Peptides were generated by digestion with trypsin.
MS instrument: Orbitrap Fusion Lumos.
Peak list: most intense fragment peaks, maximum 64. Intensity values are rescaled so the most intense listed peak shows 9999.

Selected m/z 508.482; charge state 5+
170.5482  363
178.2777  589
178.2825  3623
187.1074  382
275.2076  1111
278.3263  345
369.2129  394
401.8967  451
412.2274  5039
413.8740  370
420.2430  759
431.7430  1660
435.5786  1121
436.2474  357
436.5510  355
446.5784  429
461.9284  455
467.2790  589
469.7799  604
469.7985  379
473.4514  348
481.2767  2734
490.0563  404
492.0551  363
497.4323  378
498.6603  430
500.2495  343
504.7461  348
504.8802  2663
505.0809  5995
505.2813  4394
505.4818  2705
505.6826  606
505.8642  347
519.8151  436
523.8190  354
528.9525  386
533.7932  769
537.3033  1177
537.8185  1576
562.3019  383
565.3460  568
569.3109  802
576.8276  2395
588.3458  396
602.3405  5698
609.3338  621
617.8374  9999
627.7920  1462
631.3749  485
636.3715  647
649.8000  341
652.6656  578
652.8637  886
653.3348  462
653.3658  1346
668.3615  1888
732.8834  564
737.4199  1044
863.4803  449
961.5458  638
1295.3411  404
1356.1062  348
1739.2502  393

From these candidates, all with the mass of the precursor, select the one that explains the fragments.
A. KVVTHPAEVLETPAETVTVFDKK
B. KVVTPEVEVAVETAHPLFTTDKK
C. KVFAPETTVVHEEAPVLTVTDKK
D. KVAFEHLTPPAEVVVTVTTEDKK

Final answer: A, KVVTHPAEVLETPAETVTVFDKK. How many b and y ions match? 20 for A, 1 for B, 1 for C and 1 for D.

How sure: 0.99
Interpreted peaks: 187.1074 y3-NH3++, 275.2076 y2, 369.2129 y6++, 401.8967 b11+++, 412.2274 y11+++, 431.7430 b8++, 435.5786 b12+++, 481.2767 b9++, 504.8802 precursor-H2O^5, 505.0809 precursor-NH3^5, 505.2813 precursor-NH3^5 13C, 505.4818 precursor-NH3^5 13C2, 505.6826 precursor-NH3^5 13C3, 533.7932 y9++, 537.3033 y4, 537.8185 b10++, 565.3460 b5, 569.3109 y10++, 602.3405 b11++, 617.8374 y11++, 636.3715 y5, 652.8637 b12++, 653.3658 b12++ 13C, 668.3615 y12++, 732.8834 y13++, 737.4199 y6, 961.5458 b9